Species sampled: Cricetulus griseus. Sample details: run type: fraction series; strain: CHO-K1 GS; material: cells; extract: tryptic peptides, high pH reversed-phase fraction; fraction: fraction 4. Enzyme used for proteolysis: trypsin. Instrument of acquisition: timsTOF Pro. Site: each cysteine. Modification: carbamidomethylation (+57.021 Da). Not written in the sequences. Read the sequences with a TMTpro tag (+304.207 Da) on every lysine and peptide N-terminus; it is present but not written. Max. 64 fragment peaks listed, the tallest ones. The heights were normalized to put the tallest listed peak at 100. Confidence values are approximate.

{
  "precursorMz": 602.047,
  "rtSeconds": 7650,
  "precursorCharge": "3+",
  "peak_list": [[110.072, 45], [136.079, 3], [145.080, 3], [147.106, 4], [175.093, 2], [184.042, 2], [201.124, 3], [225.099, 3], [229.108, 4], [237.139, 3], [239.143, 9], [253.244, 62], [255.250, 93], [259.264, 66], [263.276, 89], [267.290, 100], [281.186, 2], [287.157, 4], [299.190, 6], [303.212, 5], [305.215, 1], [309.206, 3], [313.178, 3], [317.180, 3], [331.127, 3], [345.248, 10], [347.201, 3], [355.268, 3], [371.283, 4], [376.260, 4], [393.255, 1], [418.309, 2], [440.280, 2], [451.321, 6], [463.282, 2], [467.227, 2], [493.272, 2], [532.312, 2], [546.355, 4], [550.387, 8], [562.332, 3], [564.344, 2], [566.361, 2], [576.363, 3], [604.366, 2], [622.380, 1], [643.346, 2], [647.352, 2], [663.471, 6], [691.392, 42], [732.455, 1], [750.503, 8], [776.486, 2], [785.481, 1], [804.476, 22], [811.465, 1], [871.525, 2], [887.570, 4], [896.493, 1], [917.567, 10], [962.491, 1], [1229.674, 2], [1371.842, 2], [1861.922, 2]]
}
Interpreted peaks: 451.32 y1, 550.39 y2, 663.47 y3, 750.50 y4, 463.28 b2, 576.36 b3, 691.39 b4, 804.48 b5, 917.57 b6, 776.49 a5, 110.07 imm(H), 305.22 tag ion
Call: ASIDILHSIVK
Estimated confidence: 99%
Chemical formula: C70[13C]14H144N16[15N]4O22; Theoretical neutral mass: 1803.1115 Da; Intensity explained: 22%; Cleavages seen: 9 of 10; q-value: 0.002; Neutral mass: 1803.119 Da